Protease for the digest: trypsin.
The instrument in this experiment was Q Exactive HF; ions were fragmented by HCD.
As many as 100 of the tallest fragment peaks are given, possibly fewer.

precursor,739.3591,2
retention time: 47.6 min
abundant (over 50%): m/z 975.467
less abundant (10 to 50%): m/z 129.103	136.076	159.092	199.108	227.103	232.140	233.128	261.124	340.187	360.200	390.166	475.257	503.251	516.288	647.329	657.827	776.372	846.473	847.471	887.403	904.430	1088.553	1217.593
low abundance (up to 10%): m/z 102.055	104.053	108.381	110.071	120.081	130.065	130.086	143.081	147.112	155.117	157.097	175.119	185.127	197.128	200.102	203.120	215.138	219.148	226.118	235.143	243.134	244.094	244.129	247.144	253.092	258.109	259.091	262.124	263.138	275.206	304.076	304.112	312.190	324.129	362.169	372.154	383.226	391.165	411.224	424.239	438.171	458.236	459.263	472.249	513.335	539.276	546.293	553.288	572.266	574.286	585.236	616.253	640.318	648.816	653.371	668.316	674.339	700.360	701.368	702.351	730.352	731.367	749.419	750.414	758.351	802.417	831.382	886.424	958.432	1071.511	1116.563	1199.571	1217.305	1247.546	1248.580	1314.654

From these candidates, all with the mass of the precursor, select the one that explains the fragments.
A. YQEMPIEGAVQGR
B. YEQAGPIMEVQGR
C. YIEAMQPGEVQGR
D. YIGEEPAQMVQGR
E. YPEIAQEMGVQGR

Answer: E

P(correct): 99%
Fragment ions: {"y1 +R": 175.12, "y2 +G": 232.14, "y3 +Q": 360.20, "y4 +V": 459.26, "y5 +G": 516.29, "y6 +M": 647.33, "y7 +E": 776.37, "y8 +Q": 904.43, "y9 +A": 975.47, "y10 +I": 1088.55, "y11 +E": 1217.59, "y12 +P": 1314.65, "y12++": 657.83, "b2 +YP": 261.12, "b3 +E": 390.17, "b4 +I": 503.25, "b5 +A": 574.29, "b6 +Q": 702.35, "b7 +E": 831.38, "y8-H2O": 886.42, "y8-NH3": 887.40, "y12-H2O++": 648.82, "b3-H2O": 372.15, "a2": 233.13, "a3": 362.17, "a4": 475.26, "a5": 546.29, "prec-H2O++": 730.35, "int(GV-CO)": 129.10, "int(GV)": 157.10, "int(IA)": 185.13, "int(PE-CO)": 199.11, "int(AQ)": 200.10, "int(EI-CO)": 215.14, "int(PE)": 227.10, "int(EI)": 243.13, "int(QE)": 258.11, "int(PEI)": 340.19, "int(PEIA)": 411.22, "immonium E": 102.06, "immonium M": 104.05, "immonium Y": 136.08}